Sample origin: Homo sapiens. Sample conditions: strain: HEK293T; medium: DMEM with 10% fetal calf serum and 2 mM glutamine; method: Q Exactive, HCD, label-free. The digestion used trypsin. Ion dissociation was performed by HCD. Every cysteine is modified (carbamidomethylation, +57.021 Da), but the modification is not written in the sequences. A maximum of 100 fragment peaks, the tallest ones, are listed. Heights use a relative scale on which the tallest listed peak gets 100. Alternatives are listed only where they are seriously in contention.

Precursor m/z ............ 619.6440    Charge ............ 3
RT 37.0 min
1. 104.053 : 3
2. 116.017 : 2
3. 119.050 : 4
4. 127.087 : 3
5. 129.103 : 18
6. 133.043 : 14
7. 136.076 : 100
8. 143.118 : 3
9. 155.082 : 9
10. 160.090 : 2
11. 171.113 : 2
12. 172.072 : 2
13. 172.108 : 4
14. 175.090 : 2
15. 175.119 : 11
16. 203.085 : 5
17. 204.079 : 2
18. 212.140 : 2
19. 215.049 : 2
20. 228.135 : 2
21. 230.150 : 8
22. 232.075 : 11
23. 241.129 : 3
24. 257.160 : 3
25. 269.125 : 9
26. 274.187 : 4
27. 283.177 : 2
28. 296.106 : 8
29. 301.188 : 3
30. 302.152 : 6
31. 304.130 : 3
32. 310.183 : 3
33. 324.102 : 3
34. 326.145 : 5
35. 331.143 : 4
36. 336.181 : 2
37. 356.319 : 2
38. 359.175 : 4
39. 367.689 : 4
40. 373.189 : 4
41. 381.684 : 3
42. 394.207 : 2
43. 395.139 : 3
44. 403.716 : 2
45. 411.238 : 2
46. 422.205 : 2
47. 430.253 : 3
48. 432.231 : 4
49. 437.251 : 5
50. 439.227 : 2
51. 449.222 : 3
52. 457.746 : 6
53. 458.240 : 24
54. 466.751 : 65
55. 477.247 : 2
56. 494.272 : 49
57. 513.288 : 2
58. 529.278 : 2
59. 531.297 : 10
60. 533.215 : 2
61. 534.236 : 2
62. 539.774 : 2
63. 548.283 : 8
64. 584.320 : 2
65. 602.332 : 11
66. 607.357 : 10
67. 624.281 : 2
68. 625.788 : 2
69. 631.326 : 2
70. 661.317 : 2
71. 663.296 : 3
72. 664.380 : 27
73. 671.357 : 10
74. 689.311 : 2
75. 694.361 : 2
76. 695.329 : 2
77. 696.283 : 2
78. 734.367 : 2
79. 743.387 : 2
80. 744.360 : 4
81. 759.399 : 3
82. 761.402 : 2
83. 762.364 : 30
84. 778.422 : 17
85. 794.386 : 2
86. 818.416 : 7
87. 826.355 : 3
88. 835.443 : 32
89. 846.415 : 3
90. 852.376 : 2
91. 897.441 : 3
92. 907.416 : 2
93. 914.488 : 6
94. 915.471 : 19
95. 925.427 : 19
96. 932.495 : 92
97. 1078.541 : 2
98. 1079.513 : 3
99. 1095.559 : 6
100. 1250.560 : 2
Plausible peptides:
1. TKAMVACYPGNGLGYVR: 99%
Share of listed intensity explained: 84%
Bond coverage: 15 of 16
From protein: Prolyl hydroxylase EGLN2 (EGLN2, Q96KS0)
Observed mass: 1855.910 Da
Labelled peaks:
ion	m/z
imm M	104.053
int. PG-28	127.087
imm C(cam)	133.043
imm Y	136.076
int. VA-28	143.118
int. PG	155.082
int. VA	171.113
int. GN	172.072
int. AM-28	175.090
y1	175.119
int. AM	203.085
int. AC-28	204.079
b2-18	212.140
int. GLG	228.135
b2	230.150
int. AC	232.075
y2-17	257.160
int. PGN	269.125
y2	274.187
b3-18	283.177
int. CY-28	296.106
b3	301.188
int. AMV	302.152
int. CY	324.102
int. PGNG	326.145
int. VAC	331.143
int. AMVA	373.189
b7^2	381.684
int. ACY	395.139
b4	432.231
y3	437.251
int. PGNGL	439.227
y9-17^2	458.240
y9^2	466.751
y4-17	477.247
y4	494.272
b5-18	513.288
b5	531.297
y10-17^2	539.774
y10^2	548.283
b6-18	584.320
b6	602.332
y5	607.357
b12^2	625.788
y6	664.380
a7	734.367
b7-18	744.360
y7-17	761.402
b7	762.364
y7	778.422
y8-17	818.416
y8	835.443
b8-18	907.416
y9-17	915.471
b8	925.427
y9	932.495
y10-17	1078.541
y10	1095.559
b12	1250.560